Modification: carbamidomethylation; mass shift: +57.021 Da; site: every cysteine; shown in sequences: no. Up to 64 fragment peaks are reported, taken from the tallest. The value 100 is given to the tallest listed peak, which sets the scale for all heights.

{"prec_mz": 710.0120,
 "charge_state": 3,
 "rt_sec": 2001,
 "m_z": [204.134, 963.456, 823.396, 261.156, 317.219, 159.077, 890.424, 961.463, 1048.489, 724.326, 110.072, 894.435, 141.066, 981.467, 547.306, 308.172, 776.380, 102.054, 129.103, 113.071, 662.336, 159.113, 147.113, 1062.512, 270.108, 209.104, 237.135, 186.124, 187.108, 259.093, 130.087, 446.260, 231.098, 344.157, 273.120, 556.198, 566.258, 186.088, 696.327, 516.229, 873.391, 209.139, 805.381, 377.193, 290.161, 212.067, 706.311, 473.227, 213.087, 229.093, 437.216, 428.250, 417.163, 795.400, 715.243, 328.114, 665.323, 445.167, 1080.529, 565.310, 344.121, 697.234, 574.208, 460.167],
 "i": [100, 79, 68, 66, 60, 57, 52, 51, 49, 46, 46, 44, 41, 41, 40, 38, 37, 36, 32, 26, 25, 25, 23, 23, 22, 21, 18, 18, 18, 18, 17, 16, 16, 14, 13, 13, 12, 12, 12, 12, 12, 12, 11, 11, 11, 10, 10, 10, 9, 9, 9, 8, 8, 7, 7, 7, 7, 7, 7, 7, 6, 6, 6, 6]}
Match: GTEEVAHVASVSANNDTEIGK - almost certain
Calculated monoisotopic mass: 2127.0080 Da
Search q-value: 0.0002
Neutral mass: 2127.014 Da
Peak assignments:
* 147.113 = y1
* 204.134 = y2
* 317.219 = y3
* 159.113 = y3++
* 446.260 = y4
* 547.306 = y5
* 662.336 = y6
* 776.380 = y7
* 890.424 = y8
* 961.463 = y9
* 1048.489 = y10
* 159.077 = b2
* 417.163 = b4
* 516.229 = b5
* 724.326 = b7
* 823.396 = b8
* 894.435 = b9
* 981.467 = b10
* 1080.529 = b11
* 129.103 = y1-H2O
* 130.087 = y1-NH3
* 186.124 = y2-H2O
* 187.108 = y2-NH3
* 428.250 = y4-H2O
* 873.391 = y8-NH3
* 141.066 = b2-H2O
* 270.108 = b3-H2O
* 706.311 = b7-H2O
* 805.381 = b8-H2O
* 963.456 = b10-H2O
* 696.327 = a7
* 795.400 = a8
* 186.088 = internal-AN
* 209.104 = internal-AH
* 209.139 = internal-HV-CO
* 213.087 = internal-TE-H2O
* 229.093 = internal-NN
* 231.098 = internal-TE
* 237.135 = internal-HV
* 259.093 = internal-EE
* 273.120 = internal-SAN
* 308.172 = internal-VAH
* 344.121 = internal-NND
* 437.216 = internal-EVAH
* 445.167 = internal-NNDT
* 460.167 = internal-NDTE
* 102.054 = imm. E
* 110.072 = imm. H

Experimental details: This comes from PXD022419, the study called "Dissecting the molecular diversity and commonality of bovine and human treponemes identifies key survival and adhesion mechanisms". Recorded for this sample: organism: Treponema pedis; material: cell pellet. The protease here was trypsin. Spectra were acquired on Q Exactive.